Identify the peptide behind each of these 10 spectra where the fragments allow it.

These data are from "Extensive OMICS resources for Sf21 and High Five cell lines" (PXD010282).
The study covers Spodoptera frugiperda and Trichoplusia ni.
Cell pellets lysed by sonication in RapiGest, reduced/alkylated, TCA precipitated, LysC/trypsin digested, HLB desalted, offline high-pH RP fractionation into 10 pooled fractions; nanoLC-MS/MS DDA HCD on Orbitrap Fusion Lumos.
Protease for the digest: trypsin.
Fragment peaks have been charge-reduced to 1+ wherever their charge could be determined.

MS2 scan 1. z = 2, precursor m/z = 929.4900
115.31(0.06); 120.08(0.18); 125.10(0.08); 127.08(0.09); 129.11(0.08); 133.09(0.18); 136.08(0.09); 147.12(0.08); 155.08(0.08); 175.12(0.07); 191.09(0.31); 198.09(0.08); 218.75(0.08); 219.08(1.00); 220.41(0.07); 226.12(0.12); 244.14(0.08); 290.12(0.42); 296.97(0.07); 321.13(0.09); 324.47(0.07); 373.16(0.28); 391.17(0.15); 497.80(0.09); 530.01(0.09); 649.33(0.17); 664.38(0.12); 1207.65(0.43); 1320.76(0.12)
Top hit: YGIDSLVELLFLGTC(cam)R selected as M+2 (prob. 50%); LMAVHERSRNFVPSSK (prob. 15%)
Ions assigned (top candidate):
1207.65 y10
120.08 F immonium
649.33 b6
1320.76 y11

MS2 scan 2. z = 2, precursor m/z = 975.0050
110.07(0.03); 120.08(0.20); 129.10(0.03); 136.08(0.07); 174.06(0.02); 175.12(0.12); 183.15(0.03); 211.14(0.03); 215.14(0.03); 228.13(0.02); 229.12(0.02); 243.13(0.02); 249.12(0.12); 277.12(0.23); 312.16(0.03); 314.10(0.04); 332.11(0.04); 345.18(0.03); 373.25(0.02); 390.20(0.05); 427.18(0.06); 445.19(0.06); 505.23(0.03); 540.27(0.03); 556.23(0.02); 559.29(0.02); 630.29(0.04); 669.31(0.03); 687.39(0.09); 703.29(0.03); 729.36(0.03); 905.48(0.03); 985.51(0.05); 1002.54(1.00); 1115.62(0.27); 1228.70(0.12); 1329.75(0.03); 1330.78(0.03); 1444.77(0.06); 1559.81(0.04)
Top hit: FELDDTLLPNSW(diox)IVVR (prob. 85%)
Ions assigned:
1002.54 y8
1115.62 y9
277.12 b2
120.08 F immonium
249.12 a2
1228.70 y10
175.12 y1
687.39 y5-NH3
445.19 internal LDDT
1444.77 y12
390.20 b3
985.51 y8-NH3
630.29 internal PNSW(diox)I
332.11 internal DDT
314.10 internal DDT-H2O
1559.81 y13
1329.75 y11
215.14 internal TL
905.48 y7
729.36 internal PNSW(diox)IV
183.15 internal LP-CO
505.23 b4
211.14 internal LP
703.29 b6-H2O
229.12 internal LD
373.25 y3
243.13 internal EL

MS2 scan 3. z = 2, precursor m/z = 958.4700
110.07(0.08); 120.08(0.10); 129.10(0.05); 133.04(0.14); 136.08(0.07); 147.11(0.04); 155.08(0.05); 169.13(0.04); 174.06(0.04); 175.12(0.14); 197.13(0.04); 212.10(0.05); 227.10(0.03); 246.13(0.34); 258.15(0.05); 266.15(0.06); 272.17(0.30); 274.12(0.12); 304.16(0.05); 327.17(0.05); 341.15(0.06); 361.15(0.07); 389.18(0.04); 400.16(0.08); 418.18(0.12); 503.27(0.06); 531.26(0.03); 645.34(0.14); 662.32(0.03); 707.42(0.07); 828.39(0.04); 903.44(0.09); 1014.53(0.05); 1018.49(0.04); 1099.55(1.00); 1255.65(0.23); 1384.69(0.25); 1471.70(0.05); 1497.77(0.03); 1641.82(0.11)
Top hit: C(cam)ISGIEGVPVSTQWEPR selected as M+1 (prob. 99%)
Ions assigned:
1099.55 b11
246.13 a2
272.17 y2
1384.69 y12
1255.65 y11
175.12 y1
133.04 a1
274.12 b2
418.18 b4
1641.82 y15
903.44 y7
400.16 b4-H2O
361.15 b3
503.27 a5
258.15 internal ISG
169.13 internal VP-CO
197.13 internal VP
227.10 internal EP
1497.77 y13
531.26 b5

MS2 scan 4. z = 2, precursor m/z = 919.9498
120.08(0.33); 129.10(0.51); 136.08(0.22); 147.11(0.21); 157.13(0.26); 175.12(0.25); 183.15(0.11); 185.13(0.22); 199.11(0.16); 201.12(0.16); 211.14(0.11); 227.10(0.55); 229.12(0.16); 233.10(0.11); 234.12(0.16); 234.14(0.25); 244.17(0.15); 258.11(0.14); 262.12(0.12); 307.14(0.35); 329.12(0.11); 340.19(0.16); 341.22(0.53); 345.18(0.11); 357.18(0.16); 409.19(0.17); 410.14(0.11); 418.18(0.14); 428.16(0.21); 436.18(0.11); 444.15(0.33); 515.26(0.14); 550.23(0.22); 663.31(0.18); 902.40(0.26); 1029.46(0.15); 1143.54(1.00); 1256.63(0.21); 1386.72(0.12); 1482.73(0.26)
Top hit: ALGDPELPW(diox)ELAGPADR (prob. 35%)
Ions assigned:
1143.54 y10
1482.73 y13
157.13 a2
175.12 y1
185.13 b2
1256.63 y11
340.19 internal PEL
357.18 b4
1029.46 y9-NH3
515.26 y5

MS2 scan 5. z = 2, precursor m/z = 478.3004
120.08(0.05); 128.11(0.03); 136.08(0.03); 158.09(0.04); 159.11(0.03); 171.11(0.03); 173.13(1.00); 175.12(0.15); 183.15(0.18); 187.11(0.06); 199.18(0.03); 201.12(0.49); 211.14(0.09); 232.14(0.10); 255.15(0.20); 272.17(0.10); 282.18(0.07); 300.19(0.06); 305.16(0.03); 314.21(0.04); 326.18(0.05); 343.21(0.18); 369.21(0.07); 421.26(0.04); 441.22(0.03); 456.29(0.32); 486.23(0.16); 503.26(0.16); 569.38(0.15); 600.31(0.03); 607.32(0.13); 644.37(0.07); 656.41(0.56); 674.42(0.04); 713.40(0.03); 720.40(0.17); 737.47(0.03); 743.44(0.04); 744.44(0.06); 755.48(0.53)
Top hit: SIVSILAPR (prob. 99%)
Ions assigned:
173.13 a2
656.41 y6
755.48 y7
201.12 b2
456.29 y4
255.15 y2-NH3
343.21 y3
175.12 y1
569.38 y5
272.17 y2
369.21 b4-H2O
282.18 b3-H2O
187.11 internal VS
300.19 b3
326.18 y3-NH3
158.09 y1-NH3
314.21 internal SIL
159.11 internal VS-CO
737.47 y7-H2O

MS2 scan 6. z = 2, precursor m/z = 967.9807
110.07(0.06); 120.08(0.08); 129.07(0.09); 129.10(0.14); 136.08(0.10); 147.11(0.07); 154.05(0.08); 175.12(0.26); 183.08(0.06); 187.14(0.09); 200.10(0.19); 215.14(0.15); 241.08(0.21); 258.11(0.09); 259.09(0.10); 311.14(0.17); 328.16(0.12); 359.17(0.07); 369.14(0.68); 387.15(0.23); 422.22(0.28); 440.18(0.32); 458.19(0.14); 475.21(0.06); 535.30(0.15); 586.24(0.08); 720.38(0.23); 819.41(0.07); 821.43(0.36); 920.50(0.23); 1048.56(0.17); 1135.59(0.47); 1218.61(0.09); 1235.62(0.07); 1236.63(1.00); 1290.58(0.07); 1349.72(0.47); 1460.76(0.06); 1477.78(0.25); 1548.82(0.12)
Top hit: EEQAQITSQVTGQIGW(kyn)R (prob. 90%)
Ions assigned:
1236.63 y11
369.14 b3-H2O
1349.72 y12
1135.59 y10
821.43 y7
440.18 b4-H2O
422.22 y3
175.12 y1
1477.78 y13
720.38 y6
920.50 y8
387.15 b3
241.08 b2-H2O
200.10 internal QA
1048.56 y9
535.30 y4
215.14 internal IT
458.19 b4
1548.82 y14
328.16 internal QAQ
259.09 b2
1218.61 y11-H2O
258.11 internal EQ
187.14 internal IT-CO
586.24 b5
1460.76 y13-NH3

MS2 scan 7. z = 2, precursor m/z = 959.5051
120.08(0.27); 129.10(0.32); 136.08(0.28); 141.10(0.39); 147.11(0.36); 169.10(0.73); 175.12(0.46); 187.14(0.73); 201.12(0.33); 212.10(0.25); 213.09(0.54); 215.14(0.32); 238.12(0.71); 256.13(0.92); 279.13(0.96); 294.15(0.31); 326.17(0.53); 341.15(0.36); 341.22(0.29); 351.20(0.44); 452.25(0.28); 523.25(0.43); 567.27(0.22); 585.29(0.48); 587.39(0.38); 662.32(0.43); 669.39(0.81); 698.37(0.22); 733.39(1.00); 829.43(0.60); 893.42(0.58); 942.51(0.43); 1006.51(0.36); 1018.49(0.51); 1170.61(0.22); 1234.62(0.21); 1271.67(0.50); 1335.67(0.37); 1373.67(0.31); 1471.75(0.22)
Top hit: TLPASITDLLC(cam)PLTQM(ox)K (prob. 99%)
Ions assigned:
733.39 y6
256.13 internal PAS
669.39 y6-CH4SO
187.14 a2
238.12 internal PAS-H2O
829.43 y7-CH4SO
893.42 y7
1271.67 y11-CH4SO
585.29 internal PASITD
523.25 y4
942.51 y8-CH4SO
1335.67 y11
147.11 y1
1006.51 y8
215.14 b2
129.10 y1-H2O
294.15 y2
452.25 b5-H2O
1234.62 y10

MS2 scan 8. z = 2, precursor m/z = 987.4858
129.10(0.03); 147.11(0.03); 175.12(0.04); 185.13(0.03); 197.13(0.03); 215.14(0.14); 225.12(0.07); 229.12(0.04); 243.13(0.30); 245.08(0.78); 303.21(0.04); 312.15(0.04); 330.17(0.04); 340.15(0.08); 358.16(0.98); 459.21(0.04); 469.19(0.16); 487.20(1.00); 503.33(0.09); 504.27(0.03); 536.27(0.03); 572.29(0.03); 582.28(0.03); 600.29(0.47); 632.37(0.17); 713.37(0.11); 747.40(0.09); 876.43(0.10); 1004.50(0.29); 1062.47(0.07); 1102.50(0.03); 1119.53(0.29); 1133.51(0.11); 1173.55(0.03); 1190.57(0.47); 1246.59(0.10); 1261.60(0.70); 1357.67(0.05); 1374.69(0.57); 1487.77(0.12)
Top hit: (fo)-TIDEILAADQEDESLRK (prob. 90%)
Ions assigned:
487.20 b4
358.16 b3
245.08 internal DE
1261.60 y11
1374.69 y12
600.29 b5
1190.57 y10
243.13 b2
1004.50 y8
1119.53 y9
632.37 y5
469.19 b4-H2O
215.14 a2
1487.77 y13
713.37 b6
747.40 y6
503.33 y4
340.15 b3-H2O
225.12 b2-H2O
1357.67 y12-NH3
459.21 a4
229.12 internal ID
303.21 y2
330.17 a3
1173.55 y10-NH3
582.28 b5-H2O
1102.50 y9-NH3
185.13 internal LA
572.29 a5
129.10 y1-H2O
147.11 y1

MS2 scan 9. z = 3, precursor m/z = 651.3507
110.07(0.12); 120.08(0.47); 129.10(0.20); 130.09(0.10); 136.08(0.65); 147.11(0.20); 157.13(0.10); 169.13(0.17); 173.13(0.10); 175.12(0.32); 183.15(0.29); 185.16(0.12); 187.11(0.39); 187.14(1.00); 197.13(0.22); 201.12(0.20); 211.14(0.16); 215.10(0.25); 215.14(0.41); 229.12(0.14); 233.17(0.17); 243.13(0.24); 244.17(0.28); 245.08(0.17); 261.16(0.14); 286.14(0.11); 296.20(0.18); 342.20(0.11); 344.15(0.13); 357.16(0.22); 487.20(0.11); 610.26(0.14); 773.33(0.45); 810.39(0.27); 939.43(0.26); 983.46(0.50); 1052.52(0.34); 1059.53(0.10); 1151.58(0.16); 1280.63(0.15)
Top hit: FLAPVVIEVPIYTSSC(cam)R selected as M+1 (prob. 90%)
Ions assigned:
136.08 Y immonium
983.46 y8
120.08 F immonium
773.33 y6
175.12 y1
296.20 internal PVV
233.17 a2
261.16 b2
610.26 y5
342.20 internal VIE

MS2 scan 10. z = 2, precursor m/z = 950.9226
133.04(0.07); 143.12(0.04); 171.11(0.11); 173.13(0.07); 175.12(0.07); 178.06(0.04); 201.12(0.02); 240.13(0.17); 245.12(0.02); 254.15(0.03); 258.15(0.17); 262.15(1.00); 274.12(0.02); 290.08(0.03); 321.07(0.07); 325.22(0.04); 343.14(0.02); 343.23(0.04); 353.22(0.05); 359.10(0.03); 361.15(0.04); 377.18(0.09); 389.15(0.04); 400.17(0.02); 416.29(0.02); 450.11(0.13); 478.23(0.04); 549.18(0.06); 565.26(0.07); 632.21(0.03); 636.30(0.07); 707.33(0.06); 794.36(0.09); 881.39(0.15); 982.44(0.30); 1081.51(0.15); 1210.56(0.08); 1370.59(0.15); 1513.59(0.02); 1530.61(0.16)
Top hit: VASIC(cam)C(cam)EVTSSAASTN(deam)SR (prob. 99%)
Ions assigned:
262.15 y2
982.44 y10
240.13 b3-H2O
258.15 b3
1530.61 y14
1370.59 y13
1081.51 y11
881.39 y9
450.11 internal C(cam)C(cam)E
171.11 b2
794.36 y8
377.18 y3
1210.56 y12
321.07 internal C(cam)C(cam)
173.13 internal SI-CO
565.26 y5
133.04 C(cam) immonium
636.30 y6
175.12 y1
707.33 y7
549.18 internal C(cam)C(cam)EV
353.22 b4-H2O
389.15 internal C(cam)EV
143.12 a2
361.15 internal SIC(cam)
478.23 y4
290.08 internal C(cam)E
1513.59 y14-NH3
343.14 internal SIC(cam)-H2O
274.12 internal IC(cam)
201.12 internal SI
245.12 y2-NH3